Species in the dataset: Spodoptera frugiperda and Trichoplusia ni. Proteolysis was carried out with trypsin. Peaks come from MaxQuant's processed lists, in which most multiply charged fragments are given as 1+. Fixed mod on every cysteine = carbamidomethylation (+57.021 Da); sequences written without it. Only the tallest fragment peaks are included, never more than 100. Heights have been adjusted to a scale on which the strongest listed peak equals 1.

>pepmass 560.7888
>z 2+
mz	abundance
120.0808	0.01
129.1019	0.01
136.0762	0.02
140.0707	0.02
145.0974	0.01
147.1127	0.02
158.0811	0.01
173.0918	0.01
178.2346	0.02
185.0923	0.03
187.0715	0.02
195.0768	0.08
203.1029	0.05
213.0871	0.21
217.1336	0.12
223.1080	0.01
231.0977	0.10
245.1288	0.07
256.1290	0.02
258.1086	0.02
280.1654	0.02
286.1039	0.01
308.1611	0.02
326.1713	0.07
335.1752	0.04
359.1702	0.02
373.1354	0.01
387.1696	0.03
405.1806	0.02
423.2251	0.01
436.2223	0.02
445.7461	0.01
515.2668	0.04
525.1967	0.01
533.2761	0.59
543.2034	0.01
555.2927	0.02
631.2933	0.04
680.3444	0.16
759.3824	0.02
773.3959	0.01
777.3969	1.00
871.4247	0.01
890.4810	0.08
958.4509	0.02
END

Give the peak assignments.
{"y1": 147.1127, "y3": 335.1752, "y4": 436.2223, "y5": 533.2761, "y6": 680.3444, "y7": 777.3969, "y8": 890.4810, "y8^2+": 445.7461, "b2": 231.0977, "y1-18": 129.1019, "y5-18": 515.2668, "y7-18": 759.3824, "b2-18": 213.0871, "b3-18": 326.1713, "b4-18": 423.2251, "a2": 203.1029, "PF-28 internal": 217.1336, "PF internal": 245.1288, "PTG internal": 256.1290, "PTGM internal": 387.1696, "PFPTGM internal": 631.2933, "immonium F": 120.0808}

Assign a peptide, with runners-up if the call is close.
ETLPFPTGMK (prob. 99%)

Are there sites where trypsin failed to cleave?
There are none.